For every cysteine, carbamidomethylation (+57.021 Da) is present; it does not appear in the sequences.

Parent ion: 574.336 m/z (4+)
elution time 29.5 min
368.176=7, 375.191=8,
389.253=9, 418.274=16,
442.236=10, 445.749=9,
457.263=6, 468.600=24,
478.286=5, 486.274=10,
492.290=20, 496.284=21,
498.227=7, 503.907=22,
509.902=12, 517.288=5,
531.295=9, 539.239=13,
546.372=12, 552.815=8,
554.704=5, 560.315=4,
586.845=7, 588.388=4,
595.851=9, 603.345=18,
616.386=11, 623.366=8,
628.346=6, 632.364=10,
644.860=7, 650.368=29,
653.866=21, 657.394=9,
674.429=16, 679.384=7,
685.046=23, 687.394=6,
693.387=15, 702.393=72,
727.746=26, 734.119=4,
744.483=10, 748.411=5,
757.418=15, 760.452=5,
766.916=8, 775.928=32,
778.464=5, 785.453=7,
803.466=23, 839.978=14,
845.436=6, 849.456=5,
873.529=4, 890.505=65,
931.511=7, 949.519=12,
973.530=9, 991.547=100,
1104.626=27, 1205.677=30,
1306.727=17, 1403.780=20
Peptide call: IKFNIKFPTTLTSEQKTGLK 99%
PTMs: none; Theoretical neutral mass: 2293.3046 Da; Cleavages seen: 14 of 19; Observed mass: 2293.315 Da; Residues the ladder does not order: N4-I5, Q15-K16, T17-K20
Annotated peaks: b3 389.25 | y4 418.27 | y8^2 445.75 | y13^3 468.60 | b4-17 486.27 | y9^2 496.28 | y10^2 552.82 | y15^3 560.32 | b10-18^2 586.85 | a5 588.39 | b10^2 595.85 | y11^2 603.35 | b5 616.39 | y12-18^2 644.86 | y12^2 653.87 | y6-17 657.39 | y6 674.43 | y18^3 685.05 | y13-18^2 693.39 | y13^2 702.39 | y19^3 727.75 | b6 744.48 | y14-18^2 766.92 | y14^2 775.93 | y7-18 785.45 | y7 803.47 | y15^2 839.98 | b7-18 873.53 | y8 890.51 | y9-18 973.53 | y9 991.55 | y10 1104.63 | y11 1205.68 | y12 1306.73 | y13 1403.78

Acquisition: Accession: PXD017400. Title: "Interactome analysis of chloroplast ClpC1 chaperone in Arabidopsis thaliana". The material is from Arabidopsis thaliana. Recorded for this sample: material: rosette leaf, StrepTactin affinity eluate. Digest: trypsin. The mass spectrometer used for acquisition was Q Exactive.